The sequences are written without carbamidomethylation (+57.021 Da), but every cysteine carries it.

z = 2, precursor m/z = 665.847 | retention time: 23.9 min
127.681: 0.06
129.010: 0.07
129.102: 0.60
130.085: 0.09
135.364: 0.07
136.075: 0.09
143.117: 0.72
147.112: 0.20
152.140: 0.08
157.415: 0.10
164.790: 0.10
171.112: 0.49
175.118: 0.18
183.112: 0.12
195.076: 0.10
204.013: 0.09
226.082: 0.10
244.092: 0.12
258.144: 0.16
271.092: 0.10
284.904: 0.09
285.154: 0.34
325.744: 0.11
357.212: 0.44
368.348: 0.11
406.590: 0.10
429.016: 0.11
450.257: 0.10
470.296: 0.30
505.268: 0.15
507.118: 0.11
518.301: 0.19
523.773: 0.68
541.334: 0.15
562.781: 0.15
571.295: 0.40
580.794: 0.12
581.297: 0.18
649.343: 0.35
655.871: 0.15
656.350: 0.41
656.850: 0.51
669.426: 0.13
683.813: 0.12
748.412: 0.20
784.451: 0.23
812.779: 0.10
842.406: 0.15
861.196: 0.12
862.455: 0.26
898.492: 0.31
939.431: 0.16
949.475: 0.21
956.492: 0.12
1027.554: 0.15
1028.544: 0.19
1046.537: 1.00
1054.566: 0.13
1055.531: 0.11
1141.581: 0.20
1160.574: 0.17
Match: AVNPSNVMGASKR
ID confidence: 99%
Competing matches: -
Chemical formula: C54H95N19O18S | Share of listed intensity explained: 36% | Bonds covered: 7 of 12 | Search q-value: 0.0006 | Protein match: Polysaccharide biosynthesis protein CapD (Fjoh_0328, A5FN62) | Protein positions: 398-410 | Measured neutral mass: 1329.679 Da | Order taken from the database: A1-V2, P4-S5, G9-K12
Peak labels: 175.118 -> y1 | 518.301 -> y5 | 649.343 -> y6 | 748.412 -> y7 | 862.455 -> y8 | 1046.537 -> y10 | 523.773 -> y10²⁺ | 1160.574 -> y11 | 580.794 -> y11²⁺ | 171.112 -> b2 | 285.154 -> b3 | 143.117 -> a2

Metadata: The sample was prepared from Flavobacterium johnsoniae UW101. Sample conditions: strain: UW101; extract: SDS-PAGE gel bands, trypsin digest. The proteins were cleaved with trypsin. Measurements were performed with Orbitrap Fusion Lumos as the instrument.